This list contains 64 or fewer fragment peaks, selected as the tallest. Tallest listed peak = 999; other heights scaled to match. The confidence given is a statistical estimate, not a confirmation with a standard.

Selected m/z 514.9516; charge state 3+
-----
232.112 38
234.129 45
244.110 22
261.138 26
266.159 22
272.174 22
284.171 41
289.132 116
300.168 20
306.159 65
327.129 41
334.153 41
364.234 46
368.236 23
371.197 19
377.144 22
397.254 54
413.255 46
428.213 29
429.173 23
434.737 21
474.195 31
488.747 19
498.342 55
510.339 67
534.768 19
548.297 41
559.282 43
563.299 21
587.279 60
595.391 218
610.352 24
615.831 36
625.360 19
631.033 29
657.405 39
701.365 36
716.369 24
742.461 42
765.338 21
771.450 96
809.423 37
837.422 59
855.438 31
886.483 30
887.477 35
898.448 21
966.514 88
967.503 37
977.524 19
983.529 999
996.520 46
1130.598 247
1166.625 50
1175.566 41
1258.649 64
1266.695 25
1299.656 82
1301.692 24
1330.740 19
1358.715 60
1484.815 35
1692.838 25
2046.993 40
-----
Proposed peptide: IIWFPDNFLIHK
Assignment confidence: 99%
Elemental formula: C78H111N17O16
Monoisotopic mass: 1541.8395 Da
Matched intensity: 55%
Bonds covered: 8 of 11
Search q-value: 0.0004
Organism: Mus musculus
Precursor neutral mass: 1541.833 Da
Order taken from the database: I1-W3, H11-K12
Fragment annotation: y8 983.53 | y9 1130.60 | y6 771.45 | y10-NH3 1299.66 | y4 510.34 | internal-WF-CO 306.16 | internal-PDNFL 587.28 | y3 397.25 | internal-LIH 364.23 | b3 413.26 | internal-WF 334.15 | y2 284.17 | internal-PDN 327.13 | y5 657.41 | internal-FPDN 474.20 | y7 886.48 | y2-H2O 266.16 | internal-DNF 377.14 | internal-IW-CO 272.17 | y7-H2O^2+ 434.74 | internal-IW 300.17

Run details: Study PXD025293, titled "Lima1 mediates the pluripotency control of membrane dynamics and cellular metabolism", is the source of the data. The sample originates from Mus musculus. The proteins underwent trypsin digestion. These spectra were measured on timsTOF Pro. Fragment peaks have been charge-reduced to 1+ wherever their charge could be determined.